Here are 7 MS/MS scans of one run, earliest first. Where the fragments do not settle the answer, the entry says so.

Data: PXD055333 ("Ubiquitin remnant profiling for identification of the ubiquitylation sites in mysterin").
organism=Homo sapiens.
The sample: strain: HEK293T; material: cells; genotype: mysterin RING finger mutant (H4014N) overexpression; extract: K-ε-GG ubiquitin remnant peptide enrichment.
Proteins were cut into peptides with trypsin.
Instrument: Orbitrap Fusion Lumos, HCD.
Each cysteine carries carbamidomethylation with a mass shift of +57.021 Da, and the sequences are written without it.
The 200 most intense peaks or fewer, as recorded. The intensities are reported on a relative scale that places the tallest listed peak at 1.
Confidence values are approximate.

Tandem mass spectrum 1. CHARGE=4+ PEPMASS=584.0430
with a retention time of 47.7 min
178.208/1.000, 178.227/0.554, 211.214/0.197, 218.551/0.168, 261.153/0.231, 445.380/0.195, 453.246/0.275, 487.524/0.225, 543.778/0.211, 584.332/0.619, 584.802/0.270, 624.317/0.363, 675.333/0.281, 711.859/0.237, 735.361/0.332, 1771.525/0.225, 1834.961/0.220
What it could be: {"FK(+114.04)MDVHITPGTHASEHAVNK": "toss-up"}
Observed mass: 2332.143 Da
Explained peaks:
261.15 → y2
624.32 → y12++
735.36 → b5
543.78 → b8++

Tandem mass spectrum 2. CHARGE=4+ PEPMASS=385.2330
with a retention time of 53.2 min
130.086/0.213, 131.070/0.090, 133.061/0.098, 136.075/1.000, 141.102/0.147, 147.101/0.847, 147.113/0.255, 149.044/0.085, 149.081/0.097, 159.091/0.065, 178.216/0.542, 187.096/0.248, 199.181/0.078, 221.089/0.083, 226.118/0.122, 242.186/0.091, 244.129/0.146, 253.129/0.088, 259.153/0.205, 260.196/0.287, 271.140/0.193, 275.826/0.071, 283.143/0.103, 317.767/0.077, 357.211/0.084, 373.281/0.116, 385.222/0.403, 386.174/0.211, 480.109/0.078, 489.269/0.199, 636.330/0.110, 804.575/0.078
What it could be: {"K(+114.04)IYKIGQGYLIK": "toss-up", "KIYK(+114.04)IGQGYLIK": "long shot"}
Positional isomers that this scan does not fully resolve.
Protein match: Large ribosomal subunit protein uL3 (RPL3, P39023) | Location: 283-294 | Species: Homo sapiens | Observed mass: 1536.903 Da
Explained peaks (best match):
147.11 → y1
260.20 → y2
373.28 → y3
130.09 → y1-NH3
242.19 → y2-H2O
136.08 → imm Y

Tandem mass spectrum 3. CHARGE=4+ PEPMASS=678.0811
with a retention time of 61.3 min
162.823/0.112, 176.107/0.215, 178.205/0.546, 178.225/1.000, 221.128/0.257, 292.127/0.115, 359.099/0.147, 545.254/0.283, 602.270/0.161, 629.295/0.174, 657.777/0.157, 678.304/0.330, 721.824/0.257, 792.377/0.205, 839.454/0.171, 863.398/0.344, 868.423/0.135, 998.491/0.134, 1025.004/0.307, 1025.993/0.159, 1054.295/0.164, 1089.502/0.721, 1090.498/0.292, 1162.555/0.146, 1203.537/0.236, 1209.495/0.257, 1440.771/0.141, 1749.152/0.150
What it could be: {"FTGNQIAK(+114.04)IYQQNPEAYSHTER": "very likely"}
Formula: C118H177N35O39 | Matched intensity: 50% | Protein match: Xylulose kinase (XYLB, O75191) | Location: 171-192 | Species: Homo sapiens | Observed mass: 2708.295 Da
Explained peaks:
629.30 → y5
792.38 → y6
863.40 → y7
1089.50 → y9
545.25 → y9++
1203.54 → y10
602.27 → y10++
868.42 → y14++
1025.00 → y16++
657.78 → y11-NH3++
721.82 → y12-NH3++
221.13 → a2
292.13 → internal-YQ
1090.50 → y9 iso1

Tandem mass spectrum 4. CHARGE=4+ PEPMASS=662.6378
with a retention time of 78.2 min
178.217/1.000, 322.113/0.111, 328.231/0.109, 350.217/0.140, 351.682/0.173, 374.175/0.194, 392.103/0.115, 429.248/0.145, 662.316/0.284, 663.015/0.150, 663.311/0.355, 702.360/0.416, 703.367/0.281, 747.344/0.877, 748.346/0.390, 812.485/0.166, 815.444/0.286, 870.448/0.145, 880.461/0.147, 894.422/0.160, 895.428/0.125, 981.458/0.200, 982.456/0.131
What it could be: {"IHVILAQK(+114.04)LQHINPLLPACLNK": "toss-up"}
Observed mass: 2646.522 Da
Explained peaks:
702.36 → y6
351.68 → y6++
815.44 → y7
350.22 → b3
703.37 → y6 iso1

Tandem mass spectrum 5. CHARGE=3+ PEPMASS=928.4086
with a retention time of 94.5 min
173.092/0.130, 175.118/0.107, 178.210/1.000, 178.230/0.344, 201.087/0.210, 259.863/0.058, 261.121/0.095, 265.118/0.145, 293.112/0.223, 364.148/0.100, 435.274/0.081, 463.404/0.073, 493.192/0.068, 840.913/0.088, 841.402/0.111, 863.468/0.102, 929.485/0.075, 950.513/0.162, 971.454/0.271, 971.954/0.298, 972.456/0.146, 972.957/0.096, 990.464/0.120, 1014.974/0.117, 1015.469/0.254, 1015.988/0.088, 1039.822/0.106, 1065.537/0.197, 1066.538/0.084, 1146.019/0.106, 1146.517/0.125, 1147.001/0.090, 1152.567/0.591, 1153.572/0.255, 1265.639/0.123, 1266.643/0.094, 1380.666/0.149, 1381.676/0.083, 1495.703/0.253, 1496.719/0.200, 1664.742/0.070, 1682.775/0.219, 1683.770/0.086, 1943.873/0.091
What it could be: {"AEYEFDSPYWDDISDSAK(+114.04)DFIR": "near certain"}
Formula: C125H171N29O44 | Matched intensity: 67% | Observed mass: 2782.204 Da
Explained peaks:
175.12 → y1
435.27 → y3
863.47 → y6
950.51 → y7
1065.54 → y8
1152.57 → y9
1265.64 → y10
1380.67 → y11
1495.70 → y12
841.40 → y13++
971.45 → y15++
1014.97 → y16++
1146.02 → y18++
201.09 → b2
364.15 → b3
493.19 → b4
1664.74 → y13-NH3
173.09 → a2
261.12 → internal-PY
265.12 → internal-EY-CO
293.11 → internal-EY
971.95 → y15++ iso1
972.46 → y15++ iso2
972.96 → y15++ iso3
1015.47 → y16++ iso1
1066.54 → y8 iso1
1146.52 → y18++ iso1
1153.57 → y9 iso1
1266.64 → y10 iso1
1381.68 → y11 iso1
1496.72 → y12 iso1

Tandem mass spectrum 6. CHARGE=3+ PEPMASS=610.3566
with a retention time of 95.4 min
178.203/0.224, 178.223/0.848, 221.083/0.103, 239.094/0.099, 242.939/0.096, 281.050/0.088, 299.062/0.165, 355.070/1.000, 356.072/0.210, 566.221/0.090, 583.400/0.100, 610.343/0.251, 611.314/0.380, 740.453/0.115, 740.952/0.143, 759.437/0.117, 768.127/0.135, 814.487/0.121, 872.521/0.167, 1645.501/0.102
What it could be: {"TTFPNLGLLLEK(+114.04)LQK": "toss-up", "TTFPNLGLLLEKLQK(+114.04)": "long shot"}
Positional isomers that this scan does not fully resolve.
Observed mass: 1828.048 Da
Explained peaks (best match):
759.44 → y5
872.52 → y6
740.45 → y12++
740.95 → y12++ iso1

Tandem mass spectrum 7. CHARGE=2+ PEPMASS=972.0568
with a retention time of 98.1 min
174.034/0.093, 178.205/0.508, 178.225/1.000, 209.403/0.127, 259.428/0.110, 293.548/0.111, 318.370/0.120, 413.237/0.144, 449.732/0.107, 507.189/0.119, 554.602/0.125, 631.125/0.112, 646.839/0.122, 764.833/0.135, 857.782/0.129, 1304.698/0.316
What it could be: {"GIIELLGSK(+114.04)LSLDELTK": "long shot", "GIIELLGSKLSLDELTK(+114.04)": "long shot"}
Positional isomers that this scan does not fully resolve.
Observed mass: 1942.099 Da
Explained peaks (best match):
1304.70 → y11
413.24 → b4